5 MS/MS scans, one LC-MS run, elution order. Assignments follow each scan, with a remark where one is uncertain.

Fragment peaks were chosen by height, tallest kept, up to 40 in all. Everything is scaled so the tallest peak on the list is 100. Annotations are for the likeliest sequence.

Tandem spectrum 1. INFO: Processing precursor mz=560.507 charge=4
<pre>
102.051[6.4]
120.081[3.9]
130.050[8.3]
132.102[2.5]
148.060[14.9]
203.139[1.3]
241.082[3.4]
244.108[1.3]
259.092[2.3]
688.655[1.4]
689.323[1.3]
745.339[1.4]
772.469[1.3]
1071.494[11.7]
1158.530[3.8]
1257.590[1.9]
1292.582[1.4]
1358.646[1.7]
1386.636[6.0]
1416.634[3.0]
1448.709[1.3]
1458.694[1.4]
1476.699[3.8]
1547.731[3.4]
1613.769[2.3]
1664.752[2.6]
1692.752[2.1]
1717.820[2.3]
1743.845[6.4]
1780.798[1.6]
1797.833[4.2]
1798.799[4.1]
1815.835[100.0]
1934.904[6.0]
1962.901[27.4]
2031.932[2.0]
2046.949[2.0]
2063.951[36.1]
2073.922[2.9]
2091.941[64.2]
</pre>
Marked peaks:
148.060	y_1 +E
244.108	b_2 +GW
1071.494	b_9
1158.530	b_10 +S
1257.590	b_11 +V
1386.636	b_12 +E
1613.769	b_14 +AR
1815.835	b_16 +SD
1962.901	b_17 +F
2091.941	b_18 +E
130.050	y_1-H2O
259.092	y_2-H2O
1797.833	b_16-H2O
1798.799	b_16-NH3
2073.922	b_18-H2O
1358.646	a_12
1934.904	a_17
2063.951	a_18
120.081	imm F
Candidate: GWRPSSREDSVEARSDFEE - almost certain

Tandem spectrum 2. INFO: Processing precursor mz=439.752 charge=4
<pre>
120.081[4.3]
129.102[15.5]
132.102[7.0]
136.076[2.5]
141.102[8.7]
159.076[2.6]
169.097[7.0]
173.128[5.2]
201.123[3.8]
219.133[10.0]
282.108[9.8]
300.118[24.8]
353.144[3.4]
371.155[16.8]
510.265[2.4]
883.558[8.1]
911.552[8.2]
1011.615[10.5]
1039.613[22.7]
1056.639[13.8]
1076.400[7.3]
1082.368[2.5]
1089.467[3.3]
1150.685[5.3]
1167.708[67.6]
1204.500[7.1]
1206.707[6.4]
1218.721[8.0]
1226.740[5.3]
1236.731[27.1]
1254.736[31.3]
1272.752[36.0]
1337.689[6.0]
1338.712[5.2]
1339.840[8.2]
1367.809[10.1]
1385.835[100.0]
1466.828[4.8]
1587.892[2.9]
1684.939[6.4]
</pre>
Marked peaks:
132.102	y_1 +L
219.133	y_2 +S
1385.835	y_11
1587.892	y_13 +SD
1684.939	y_14 +P
169.097	b_2 +AP
371.155	b_4 +SD
201.123	y_2-H2O
353.144	b_4-H2O
141.102	a_2
282.108	PSD-H2O internal
300.118	PSD internal
120.081	imm F
Candidate: APSDPRLRQFLQKSL - highly likely

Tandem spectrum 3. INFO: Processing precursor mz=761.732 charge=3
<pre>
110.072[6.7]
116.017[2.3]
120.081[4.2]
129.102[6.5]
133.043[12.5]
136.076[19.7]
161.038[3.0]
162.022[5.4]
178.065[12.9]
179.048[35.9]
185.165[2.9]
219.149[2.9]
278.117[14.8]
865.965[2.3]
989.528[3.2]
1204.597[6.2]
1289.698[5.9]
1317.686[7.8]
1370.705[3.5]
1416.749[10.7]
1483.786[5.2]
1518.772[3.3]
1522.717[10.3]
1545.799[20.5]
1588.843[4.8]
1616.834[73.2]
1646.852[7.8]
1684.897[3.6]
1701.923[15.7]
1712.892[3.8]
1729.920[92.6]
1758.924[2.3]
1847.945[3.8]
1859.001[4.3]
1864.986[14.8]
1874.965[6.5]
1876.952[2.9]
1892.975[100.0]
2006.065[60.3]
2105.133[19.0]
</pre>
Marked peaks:
179.048	y_1 +C[Carbamidomethyl]
278.117	y_2 +V
1370.705	y_12
1204.597	b_10
1317.686	b_11 +L
1416.749	b_12 +V
1545.799	b_13 +E
1616.834	b_14 +A
1729.920	b_15 +L
1892.975	b_16 +Y
2006.065	b_17 +L
2105.133	b_18 +V
161.038	y_1-H2O
1712.892	b_15-NH3
1874.965	b_16-H2O
219.149	a_2
1289.698	a_11
1588.843	a_14
1701.923	a_15
1864.986	a_16
110.072	imm H
120.081	imm F
133.043	imm C(cam)
136.076	imm Y
Candidate: FVKQHLC[Carbamidomethyl]GPHLVEALYLVC[Carbamidomethyl] - almost certain

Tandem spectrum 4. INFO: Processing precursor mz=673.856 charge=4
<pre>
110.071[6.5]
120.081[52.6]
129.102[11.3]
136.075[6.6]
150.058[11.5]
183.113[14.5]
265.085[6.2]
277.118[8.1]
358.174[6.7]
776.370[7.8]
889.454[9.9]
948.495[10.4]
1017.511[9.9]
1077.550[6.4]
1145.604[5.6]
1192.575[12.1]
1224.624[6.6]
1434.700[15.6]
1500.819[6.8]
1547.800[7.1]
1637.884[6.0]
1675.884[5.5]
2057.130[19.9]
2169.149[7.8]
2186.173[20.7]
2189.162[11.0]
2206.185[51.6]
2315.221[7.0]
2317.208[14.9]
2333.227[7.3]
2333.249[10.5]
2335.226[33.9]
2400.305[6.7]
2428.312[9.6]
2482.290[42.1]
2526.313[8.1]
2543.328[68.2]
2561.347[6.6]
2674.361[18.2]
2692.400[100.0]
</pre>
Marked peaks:
150.058	y_1 +M
265.085	y_2 +D
776.370	y_6
889.454	y_7 +L
1017.511	y_8 +Q
1145.604	y_9 +K
1500.819	y_12 +LEI
1637.884	y_13 +H
2206.185	y_18
2335.226	y_19 +E
2482.290	y_20 +F
358.174	b_3 +[Gln->pyro-Glu]-QVF
1192.575	b_10
1434.700	b_12 +LE
1547.800	b_13 +I
1675.884	b_14 +K
2315.221	b_19
2428.312	b_20 +L
2543.328	b_21 +D
2189.162	y_18-NH3
2317.208	y_19-H2O
2169.149	b_18-H2O
2526.313	b_21-NH3
183.113	a_2
2400.305	a_20
2692.400	precursor
277.118	FE internal
110.071	imm H
120.081	imm F
Candidate: [Gln->pyro-Glu]-QVFEGQNRIHLEIKQLNRQLDM - almost certain

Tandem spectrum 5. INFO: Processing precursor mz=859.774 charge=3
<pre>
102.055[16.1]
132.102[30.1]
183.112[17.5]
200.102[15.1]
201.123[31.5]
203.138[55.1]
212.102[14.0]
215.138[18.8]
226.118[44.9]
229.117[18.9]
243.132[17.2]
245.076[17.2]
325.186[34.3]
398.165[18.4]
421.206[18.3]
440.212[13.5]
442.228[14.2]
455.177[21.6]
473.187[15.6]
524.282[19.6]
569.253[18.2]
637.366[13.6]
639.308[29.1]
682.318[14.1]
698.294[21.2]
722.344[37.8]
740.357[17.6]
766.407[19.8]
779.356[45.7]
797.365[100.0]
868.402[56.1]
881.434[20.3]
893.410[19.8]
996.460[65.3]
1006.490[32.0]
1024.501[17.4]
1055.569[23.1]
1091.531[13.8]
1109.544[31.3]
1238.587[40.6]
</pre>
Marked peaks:
132.102	y_1 +L
1109.544	y_9
1238.587	y_10 +E
1091.531	b_19(2+)
215.138	y_2-H2O
524.282	b_4-NH3
102.055	imm E
Candidate: WLQLQGVDANTIEKIVEEDYTL - about even

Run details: Organisms in this study: Homo sapiens and Mus musculus. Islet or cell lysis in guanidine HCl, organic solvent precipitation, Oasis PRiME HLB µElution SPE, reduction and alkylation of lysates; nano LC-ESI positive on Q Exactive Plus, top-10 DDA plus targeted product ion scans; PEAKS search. Prep note: protease digestion skipped.